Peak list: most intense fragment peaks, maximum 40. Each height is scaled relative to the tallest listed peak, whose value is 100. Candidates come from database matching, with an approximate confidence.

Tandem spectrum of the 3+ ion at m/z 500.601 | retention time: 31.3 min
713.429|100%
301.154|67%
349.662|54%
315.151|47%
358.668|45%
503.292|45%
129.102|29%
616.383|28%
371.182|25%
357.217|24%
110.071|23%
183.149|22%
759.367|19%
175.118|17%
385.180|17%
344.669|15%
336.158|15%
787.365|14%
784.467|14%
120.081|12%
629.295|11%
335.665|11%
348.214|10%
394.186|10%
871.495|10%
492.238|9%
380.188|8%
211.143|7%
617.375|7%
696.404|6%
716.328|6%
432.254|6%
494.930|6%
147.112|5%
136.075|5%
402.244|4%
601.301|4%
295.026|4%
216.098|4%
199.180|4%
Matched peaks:
mz,ion
110.07,imm H
120.08,imm F
175.12,y1
183.15,PL-CO internal
211.14,PL internal
216.10,TN internal
315.15,b5^2
348.21,y6-H2O^2
349.66,b6-H2O^2
357.22,y6^2
358.67,b6^2
385.18,b7-H2O^2
394.19,b7^2
402.24,y3
492.24,b4
503.29,y4
601.30,a5
629.30,b5
696.40,y6-NH3
713.43,y6
716.33,b6
759.37,a7
784.47,y7
787.37,b7
871.50,y8
Leading candidate: FRMGHSAPLTNIR
ID confidence: 0.99
PTMs: none
Molecular formula: C65H106N22O17S
Monoisotopic mass: 1498.7827 Da
Matched intensity: 70%
Cleavages seen: 7 of 12
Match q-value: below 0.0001
From protein: WD repeat-containing protein 36 (WDR36, Q8NI36)
Residues: 318-330
Taxon: Homo sapiens
Order not shown by the fragments: F1-G4, P8-L9, N11-I12

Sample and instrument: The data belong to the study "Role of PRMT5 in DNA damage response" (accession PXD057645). The specimen is from Homo sapiens. The study examines PRMT5, a symmetric arginine dimethyltransferase, and its interacting nuclear and mitochondrial proteins in human cells, and evaluates arginine methylation of these partners. The sample: treatment: untreated. The peptides come from proteins digested with trypsin. Mass spectrometer Orbitrap Exploris 240, fragmentation HCD.